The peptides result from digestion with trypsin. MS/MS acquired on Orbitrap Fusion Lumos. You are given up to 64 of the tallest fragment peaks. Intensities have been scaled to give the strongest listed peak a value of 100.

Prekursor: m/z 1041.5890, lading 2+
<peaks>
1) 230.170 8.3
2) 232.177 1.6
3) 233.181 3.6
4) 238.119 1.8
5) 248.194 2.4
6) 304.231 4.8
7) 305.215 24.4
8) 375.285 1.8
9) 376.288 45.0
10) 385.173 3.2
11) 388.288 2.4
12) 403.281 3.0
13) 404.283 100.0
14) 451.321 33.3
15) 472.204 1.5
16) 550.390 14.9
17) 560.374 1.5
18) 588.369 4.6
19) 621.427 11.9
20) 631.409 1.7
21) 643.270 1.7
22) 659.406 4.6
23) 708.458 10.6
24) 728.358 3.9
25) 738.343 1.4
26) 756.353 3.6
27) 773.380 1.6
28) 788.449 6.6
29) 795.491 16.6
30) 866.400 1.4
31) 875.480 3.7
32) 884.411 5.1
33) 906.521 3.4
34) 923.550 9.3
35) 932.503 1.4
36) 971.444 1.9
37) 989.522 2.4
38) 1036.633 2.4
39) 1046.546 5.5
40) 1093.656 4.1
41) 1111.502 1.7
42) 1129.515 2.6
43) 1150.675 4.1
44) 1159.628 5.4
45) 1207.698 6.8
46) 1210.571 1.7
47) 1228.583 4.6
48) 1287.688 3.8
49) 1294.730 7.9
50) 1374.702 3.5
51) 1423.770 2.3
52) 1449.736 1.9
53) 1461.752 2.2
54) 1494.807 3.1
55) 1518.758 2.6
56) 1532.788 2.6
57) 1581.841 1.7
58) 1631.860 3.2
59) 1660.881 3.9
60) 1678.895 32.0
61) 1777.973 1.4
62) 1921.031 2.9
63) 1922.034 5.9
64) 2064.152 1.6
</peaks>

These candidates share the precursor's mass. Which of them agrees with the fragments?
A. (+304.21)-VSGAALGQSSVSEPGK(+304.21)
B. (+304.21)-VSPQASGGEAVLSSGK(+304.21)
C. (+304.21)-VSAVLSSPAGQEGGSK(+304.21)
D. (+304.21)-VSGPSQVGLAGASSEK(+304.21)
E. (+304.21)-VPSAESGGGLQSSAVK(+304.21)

Candidate E. Number of matched b and y ions: 4 for A, 8 for B, 4 for C, 4 for D and 28 for E.

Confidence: secure
Assignments: cleaved tag = 305.215, a1+ = 376.288, int(PSAE) = 385.173, b1+ = 404.283, y1+ = 451.321, int(PSAES) = 472.204, y2+ = 550.390, a3+ = 560.374, b3+ = 588.369, y3+ = 621.427, a4+ = 631.409, b4+ = 659.406, y4+ = 708.458, b5+ = 788.449, y5+ = 795.491, b6+ = 875.480, y6-NH3+ = 906.521, y6+ = 923.550, b7+ = 932.503, b8+ = 989.522, y7+ = 1036.633, b9+ = 1046.546, y8+ = 1093.656, y9+ = 1150.675, b10+ = 1159.628, y10+ = 1207.698, b11+ = 1287.688, y11+ = 1294.730, y12+ = 1423.770, b13+ = 1461.752, y13+ = 1494.807, b14+ = 1532.788, y14+ = 1581.841, b15+ = 1631.860, y15-H2O+ = 1660.881, y15+ = 1678.895